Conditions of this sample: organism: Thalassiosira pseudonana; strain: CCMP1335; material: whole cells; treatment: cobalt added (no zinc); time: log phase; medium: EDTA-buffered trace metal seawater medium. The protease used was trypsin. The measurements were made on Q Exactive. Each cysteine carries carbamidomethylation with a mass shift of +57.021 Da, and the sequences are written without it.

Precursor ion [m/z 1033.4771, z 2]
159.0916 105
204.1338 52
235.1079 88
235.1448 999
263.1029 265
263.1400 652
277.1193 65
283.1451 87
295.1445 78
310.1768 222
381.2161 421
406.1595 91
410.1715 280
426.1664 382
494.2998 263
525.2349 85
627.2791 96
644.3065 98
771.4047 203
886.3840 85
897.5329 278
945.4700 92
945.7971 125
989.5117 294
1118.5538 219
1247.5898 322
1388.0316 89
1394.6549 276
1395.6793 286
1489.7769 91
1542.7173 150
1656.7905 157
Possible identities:
  VYFDFFEEAFNYIAYK (99%)
PTMs: none
Elemental formula: C104H132N18O27
Calculated monoisotopic mass: 2064.9509 Da
Precursor mass error: -5.5 ppm
Intensity explained: 74%
From protein: Uncharacterized protein (THAPSDRAFT_2496, B8BUI9)
Residues: 59-74
Neutral mass: 2064.940 Da
Order not shown by the fragments: V1-Y2, F3-D4, A9-F10, N11-Y12, Y15-K16
Annotated peaks:
310.18,y2
381.22,y3
494.30,y4
771.40,y6
989.51,y8
1118.55,y9
1247.59,y10
1394.65,y11
263.14,b2
525.23,b4
235.14,a2
235.11,internal AY
263.10,internal FD
277.12,internal FE
295.14,internal FF
406.16,internal FEE
410.17,internal FDF
426.17,internal YFD